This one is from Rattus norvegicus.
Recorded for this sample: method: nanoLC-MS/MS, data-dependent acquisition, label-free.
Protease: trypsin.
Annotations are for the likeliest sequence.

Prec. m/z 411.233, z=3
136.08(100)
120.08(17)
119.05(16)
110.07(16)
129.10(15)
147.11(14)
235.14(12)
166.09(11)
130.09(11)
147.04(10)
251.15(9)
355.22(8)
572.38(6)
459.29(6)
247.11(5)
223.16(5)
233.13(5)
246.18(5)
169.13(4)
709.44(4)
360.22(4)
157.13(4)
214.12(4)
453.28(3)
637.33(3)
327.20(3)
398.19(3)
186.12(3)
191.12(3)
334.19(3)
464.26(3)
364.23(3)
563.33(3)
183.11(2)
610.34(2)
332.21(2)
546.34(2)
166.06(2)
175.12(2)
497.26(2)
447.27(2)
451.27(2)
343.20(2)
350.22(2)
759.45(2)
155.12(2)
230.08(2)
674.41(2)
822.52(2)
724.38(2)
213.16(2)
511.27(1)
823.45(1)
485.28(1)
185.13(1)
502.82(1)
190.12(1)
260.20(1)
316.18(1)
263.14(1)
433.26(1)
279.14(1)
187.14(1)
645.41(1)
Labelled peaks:
147.11: y1
246.18: y2
360.22: y3
459.29: y4
572.38: y5
709.44: y6
355.22: y6(2+)
822.52: y7
485.28: y8(2+)
263.14: b2
129.10: y1-H2O
130.09: y1-NH3
343.20: y3-NH3
453.28: y8-CH4SO(2+)
235.14: a2
186.12: internal-VN-CO
213.16: internal-LV
214.12: internal-VN
223.16: internal-IH-CO
247.11: internal-VM(ox)
251.15: internal-IH
327.20: internal-LVN
350.22: internal-HLV
364.23: internal-IHL
398.19: internal-M(ox)IH
464.26: internal-HLVN
497.26: internal-VM(ox)IH
511.27: internal-M(ox)IHL
110.07: immonium H
136.08: immonium Y
Peptide: YVM(ox)IHLVNVK, firm, 99%
Modifications: oxidation on M3 | Explained intensity: 69% | Cleavages seen: 8 of 9 | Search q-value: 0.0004 | Species: Rattus norvegicus | Residues the ladder does not order: Y1-V2